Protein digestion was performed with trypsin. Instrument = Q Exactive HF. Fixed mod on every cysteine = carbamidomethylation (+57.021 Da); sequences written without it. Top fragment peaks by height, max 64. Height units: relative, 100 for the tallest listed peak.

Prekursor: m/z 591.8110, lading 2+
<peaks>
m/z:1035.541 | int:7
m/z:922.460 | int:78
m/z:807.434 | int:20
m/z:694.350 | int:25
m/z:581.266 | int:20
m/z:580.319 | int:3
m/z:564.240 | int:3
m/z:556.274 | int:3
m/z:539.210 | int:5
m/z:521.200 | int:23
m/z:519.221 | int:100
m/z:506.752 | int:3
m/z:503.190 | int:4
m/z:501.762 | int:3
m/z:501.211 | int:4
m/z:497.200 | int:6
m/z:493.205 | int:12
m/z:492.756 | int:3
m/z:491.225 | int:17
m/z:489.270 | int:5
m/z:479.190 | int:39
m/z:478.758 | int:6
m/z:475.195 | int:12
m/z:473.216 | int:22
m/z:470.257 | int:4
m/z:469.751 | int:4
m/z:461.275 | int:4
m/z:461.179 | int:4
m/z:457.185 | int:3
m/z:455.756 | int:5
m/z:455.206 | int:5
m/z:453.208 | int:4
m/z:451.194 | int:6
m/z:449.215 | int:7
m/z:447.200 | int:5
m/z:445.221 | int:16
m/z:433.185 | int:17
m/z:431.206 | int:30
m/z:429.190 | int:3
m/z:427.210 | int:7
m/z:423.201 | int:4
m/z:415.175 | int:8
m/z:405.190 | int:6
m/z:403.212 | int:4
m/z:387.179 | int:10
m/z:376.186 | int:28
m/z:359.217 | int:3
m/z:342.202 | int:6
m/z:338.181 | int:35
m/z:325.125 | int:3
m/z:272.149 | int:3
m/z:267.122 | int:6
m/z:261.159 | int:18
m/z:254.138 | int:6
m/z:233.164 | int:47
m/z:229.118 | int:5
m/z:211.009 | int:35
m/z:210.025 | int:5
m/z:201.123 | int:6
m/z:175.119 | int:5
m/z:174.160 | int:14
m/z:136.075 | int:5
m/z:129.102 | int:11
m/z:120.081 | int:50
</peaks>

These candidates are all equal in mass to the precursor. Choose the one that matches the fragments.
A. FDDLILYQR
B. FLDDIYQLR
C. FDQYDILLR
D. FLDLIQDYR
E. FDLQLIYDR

D, that is, FLDLIQDYR. b and y ions matched in the spectrum: 2 for A, 6 for B, 2 for C, 11 for D and 5 for E.

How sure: 99%
Annotation: {"120.081": "F immonium", "136.075": "Y immonium", "175.119": "y1+", "201.123": "internal LD-CO", "229.118": "internal LD", "233.164": "a2+", "261.159": "b2+", "338.181": "y2+", "342.202": "internal LDL", "376.186": "b3+", "453.208": "y3+", "461.275": "a4+", "470.257": "internal DLIQ", "489.270": "b4+", "564.240": "y4-NH3+", "581.266": "y4+", "694.350": "y5+", "807.434": "y6+", "922.460": "y7+", "1035.541": "y8+"}